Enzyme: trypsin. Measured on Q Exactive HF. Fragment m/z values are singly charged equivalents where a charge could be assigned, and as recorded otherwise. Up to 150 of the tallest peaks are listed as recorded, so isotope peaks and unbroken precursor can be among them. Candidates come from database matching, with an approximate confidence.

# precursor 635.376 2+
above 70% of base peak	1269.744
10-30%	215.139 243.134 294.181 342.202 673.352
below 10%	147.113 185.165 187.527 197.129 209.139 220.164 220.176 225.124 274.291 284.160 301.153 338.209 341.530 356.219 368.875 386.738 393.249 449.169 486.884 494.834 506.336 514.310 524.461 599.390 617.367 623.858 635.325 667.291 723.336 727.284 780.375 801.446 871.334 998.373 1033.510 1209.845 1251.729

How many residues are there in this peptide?
Residues: 11.

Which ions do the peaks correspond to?
y1 at 147.11, y6 at 673.35, y7 at 801.45, y9 2+ at 514.31, b2 at 243.13, b3 at 356.22, b2-H2O at 225.12, b3-H2O at 338.21, a2 at 215.14, precursor at 1269.74, internal TQA at 301.15

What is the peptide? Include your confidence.
1) ELLLKPETQAK	0.98

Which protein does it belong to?
A kinase anchor protein 7 (Akap7, A0A1W2P7B3), residues 58 to 68.

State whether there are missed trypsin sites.
Count: 0.

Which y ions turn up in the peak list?
y1, y6, y7 and y9.